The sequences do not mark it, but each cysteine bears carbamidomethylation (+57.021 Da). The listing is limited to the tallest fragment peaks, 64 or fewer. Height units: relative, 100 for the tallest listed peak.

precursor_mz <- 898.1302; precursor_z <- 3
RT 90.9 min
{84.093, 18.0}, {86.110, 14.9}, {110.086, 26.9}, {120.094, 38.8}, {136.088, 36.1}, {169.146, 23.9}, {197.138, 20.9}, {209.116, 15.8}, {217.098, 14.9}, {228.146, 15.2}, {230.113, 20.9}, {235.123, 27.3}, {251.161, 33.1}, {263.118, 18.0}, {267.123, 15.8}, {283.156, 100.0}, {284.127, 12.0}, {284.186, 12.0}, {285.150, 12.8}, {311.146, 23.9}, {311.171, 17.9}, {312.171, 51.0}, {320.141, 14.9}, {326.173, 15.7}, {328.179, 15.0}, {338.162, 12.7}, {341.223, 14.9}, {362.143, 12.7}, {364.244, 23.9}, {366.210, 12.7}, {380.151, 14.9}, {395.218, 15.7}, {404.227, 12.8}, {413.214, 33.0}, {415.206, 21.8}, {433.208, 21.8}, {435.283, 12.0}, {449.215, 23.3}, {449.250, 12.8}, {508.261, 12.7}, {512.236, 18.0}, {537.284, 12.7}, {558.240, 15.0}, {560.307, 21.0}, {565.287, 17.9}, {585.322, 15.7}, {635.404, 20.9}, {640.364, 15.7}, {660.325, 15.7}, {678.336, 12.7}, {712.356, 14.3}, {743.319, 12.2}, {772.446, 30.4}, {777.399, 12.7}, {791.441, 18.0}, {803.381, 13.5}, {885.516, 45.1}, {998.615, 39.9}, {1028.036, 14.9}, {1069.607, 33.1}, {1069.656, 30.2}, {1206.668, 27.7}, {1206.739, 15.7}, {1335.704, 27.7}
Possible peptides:
  YFMPVDTYIGGIEHAILHLLYAR	good, 90%
Molecular formula: C128H190N30O32S | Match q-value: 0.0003 | Species: Helicobacter pylori | Observed mass: 2691.369 Da
Peak identities: 635.404 y5, 772.446 y6, 885.516 y7, 998.615 y8, 1069.656 y9, 1206.739 y10, 1335.704 y11, 1028.036 y18++, 311.146 b2, 228.146 y2-H2O, 803.381 b14-H2O++

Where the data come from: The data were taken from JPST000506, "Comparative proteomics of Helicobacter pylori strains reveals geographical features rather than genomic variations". Recorded for this sample: organism: Helicobacter pylori. Proteins were cut into peptides with trypsin.